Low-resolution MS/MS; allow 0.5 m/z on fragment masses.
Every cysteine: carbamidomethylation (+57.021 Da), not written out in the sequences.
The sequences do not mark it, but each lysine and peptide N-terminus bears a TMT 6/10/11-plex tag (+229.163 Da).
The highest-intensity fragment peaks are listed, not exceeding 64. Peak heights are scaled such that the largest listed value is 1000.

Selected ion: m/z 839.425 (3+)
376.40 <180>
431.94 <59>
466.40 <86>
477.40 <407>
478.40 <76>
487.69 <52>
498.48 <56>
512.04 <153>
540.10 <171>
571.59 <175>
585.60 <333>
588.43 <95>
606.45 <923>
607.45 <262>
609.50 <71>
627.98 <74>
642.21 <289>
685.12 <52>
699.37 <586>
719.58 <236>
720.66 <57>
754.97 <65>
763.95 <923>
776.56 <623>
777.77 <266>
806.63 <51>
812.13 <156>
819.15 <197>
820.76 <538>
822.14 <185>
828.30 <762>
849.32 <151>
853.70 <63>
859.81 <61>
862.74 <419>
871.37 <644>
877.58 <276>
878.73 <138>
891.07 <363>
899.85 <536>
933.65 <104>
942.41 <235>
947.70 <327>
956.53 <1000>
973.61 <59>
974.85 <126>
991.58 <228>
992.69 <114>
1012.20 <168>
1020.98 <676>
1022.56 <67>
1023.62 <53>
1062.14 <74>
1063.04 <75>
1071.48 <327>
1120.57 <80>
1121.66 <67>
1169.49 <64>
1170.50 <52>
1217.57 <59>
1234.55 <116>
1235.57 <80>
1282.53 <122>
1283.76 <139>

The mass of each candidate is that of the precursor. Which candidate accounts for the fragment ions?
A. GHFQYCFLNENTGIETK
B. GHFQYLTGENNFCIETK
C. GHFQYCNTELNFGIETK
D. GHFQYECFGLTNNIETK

Best fit: A

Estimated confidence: 99%
Peak identities: 376.40 y1 | 431.94 b5^2+ | 477.40 y2 | 478.40 y2 isotope | 512.04 b6^2+ | 585.60 b7^2+ | 588.43 y3-H2O | 606.45 y3 | 607.45 y3 isotope | 642.21 b8^2+ | 719.58 y4 | 720.66 y4 isotope | 776.56 y5 | 819.15 y12-H2O^2+ | 820.76 b11^2+ | 828.30 y12^2+ | 871.37 b12^2+ | 877.58 y6 | 878.73 y6 isotope | 899.85 b13^2+ | 991.58 y7 | 992.69 y7 isotope | 1022.56 b6 | 1023.62 b6 isotope | 1062.14 b16-H2O^2+ | 1071.48 b16^2+ | 1120.57 y8 | 1121.66 y8 isotope | 1169.49 b7 | 1170.50 b7 isotope